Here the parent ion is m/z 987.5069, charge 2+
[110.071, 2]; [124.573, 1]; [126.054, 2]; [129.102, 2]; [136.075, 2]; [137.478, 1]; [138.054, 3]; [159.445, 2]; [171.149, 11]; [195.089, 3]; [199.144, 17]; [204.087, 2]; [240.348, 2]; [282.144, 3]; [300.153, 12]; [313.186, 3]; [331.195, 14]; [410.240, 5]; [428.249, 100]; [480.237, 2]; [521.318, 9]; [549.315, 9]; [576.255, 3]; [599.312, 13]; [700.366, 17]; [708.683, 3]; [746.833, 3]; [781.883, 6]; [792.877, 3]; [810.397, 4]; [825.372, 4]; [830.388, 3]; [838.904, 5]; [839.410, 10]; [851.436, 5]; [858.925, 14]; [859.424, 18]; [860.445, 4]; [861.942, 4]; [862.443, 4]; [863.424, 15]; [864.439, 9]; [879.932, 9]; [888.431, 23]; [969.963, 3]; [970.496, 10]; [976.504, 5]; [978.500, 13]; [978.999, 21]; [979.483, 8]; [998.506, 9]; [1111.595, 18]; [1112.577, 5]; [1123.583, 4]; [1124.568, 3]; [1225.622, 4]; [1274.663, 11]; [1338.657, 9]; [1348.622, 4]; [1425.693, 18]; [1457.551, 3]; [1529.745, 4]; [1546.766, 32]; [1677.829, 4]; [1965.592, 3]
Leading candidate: VVVGGHSNTFLYTGNPPSK, 99%
Calculated mass: 1973.0007 Da; Intensity explained: 75%; Cleavages seen: 13 of 18
Marked peaks:
mz,ion
110.071,imm. H
129.102,y1-H2O
136.075,imm. Y
171.149,a2
195.089,int GH
199.144,b2
282.144,int PPS
313.186,y3-H2O
331.195,y3
410.240,y4-H2O
428.249,y4
480.237,y9-NH3++
521.318,a6
549.315,b6
599.312,y6
700.366,y7
781.883,y14++
810.397,y15++
830.388,y16-NH3++
838.904,y16++
851.436,b9
861.942,b17-H2O++
862.443,b17-H2O++ iso1
863.424,y8
879.932,y17-NH3++
888.431,y17++
976.504,y9
978.500,parent-H2O++
978.999,parent-NH3++
998.506,b10
1111.595,b11
1123.583,y10
1274.663,b12
1338.657,y12
1425.693,y13
1529.745,b15-NH3
1546.766,b15

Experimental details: The sample originates from Homo sapiens. Peptides were fragmented with HCD.